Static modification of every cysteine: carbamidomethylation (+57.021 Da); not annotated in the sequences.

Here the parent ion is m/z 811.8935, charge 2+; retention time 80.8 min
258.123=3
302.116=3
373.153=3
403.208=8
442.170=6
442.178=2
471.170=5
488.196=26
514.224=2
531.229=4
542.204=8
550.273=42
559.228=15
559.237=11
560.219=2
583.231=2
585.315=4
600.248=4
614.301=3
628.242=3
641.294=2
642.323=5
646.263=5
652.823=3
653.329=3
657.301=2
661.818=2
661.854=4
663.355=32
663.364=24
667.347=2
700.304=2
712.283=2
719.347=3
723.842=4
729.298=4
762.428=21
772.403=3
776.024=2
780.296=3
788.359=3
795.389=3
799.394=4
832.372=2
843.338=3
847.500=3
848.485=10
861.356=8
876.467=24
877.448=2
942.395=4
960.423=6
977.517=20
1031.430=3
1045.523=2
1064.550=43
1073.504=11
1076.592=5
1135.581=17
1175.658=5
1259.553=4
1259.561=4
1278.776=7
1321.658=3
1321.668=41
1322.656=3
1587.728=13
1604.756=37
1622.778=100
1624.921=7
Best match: WDWASTNVIFNNR
Est. probability: 99%
Next best: none in contention
Modified residues: none
Calculated mass: 1621.7637 Da
Protein: Tail fiber protein (A0A6M4B7C7)
Stretches of unproven order: W1-D2, N11-R13
Explained peaks:
- int(WA), 258.12
- b2, 302.12
- int(DWA), 373.15
- y3, 403.21
- b3, 488.20
- y4, 550.27
- b4, 559.23
- b5-18, 628.24
- b5, 646.26
- y11-17^2, 652.82
- y11-17^2 M+1, 653.33
- y5, 663.36
- b6-18, 729.30
- y6, 762.43
- b7-18, 843.34
- b7, 861.36
- y7, 876.47
- b8, 960.42
- y8, 977.52
- y9, 1064.55
- b9, 1073.50
- y10, 1135.58
- y11, 1321.67
- parent, 1622.78

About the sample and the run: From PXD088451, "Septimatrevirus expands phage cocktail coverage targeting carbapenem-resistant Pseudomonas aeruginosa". Digestion enzyme: trypsin. Spectra from timsTOF HT.